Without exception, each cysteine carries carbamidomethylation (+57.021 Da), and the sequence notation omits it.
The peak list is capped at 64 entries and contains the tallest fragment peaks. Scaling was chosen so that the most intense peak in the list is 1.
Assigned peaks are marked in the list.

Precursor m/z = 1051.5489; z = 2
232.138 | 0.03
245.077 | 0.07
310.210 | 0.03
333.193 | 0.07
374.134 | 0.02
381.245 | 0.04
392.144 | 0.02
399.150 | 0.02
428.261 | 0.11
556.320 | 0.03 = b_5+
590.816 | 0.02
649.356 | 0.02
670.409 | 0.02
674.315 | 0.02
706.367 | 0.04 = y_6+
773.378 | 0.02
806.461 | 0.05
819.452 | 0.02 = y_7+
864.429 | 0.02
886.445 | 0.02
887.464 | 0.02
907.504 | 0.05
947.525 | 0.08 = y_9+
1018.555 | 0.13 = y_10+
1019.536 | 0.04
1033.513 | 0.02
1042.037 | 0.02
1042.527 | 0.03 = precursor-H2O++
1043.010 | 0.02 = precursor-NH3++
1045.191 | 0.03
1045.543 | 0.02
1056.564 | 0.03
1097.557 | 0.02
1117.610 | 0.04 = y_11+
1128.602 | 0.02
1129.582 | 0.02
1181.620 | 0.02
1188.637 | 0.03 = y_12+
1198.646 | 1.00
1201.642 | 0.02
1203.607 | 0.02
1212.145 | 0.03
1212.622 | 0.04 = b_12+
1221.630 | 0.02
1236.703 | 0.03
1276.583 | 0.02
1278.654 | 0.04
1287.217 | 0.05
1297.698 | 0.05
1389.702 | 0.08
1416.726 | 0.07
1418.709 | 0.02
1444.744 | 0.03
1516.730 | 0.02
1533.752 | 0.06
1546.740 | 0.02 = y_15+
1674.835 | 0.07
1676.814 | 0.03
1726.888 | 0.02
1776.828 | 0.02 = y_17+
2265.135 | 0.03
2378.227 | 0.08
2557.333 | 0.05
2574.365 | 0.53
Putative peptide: VLLTEENDAVAGALTTSLER
Certainty: 0.90
Modifications: none
Calculated mass: 2101.0903 Da
Mass error: -3.3 ppm
Matched intensity: 13%
Backbone bonds with an ion: 9 of 19
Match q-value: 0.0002
Protein match: Sensor histidine kinase DcuS (dcuS3, A0ABY3Z1L3)
Position in protein: 1308-1327
Residues whose order the peaks leave open: V1-L3, T4-E5, E6-D8, T15-R20

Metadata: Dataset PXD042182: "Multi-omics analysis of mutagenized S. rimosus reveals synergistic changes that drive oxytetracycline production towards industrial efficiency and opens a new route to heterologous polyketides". This one is from Streptomyces rimosus subsp. rimosus. Digestion: trypsin. Measured on Q Exactive HF. Fragment m/z values are singly charged equivalents where a charge could be assigned, and as recorded otherwise.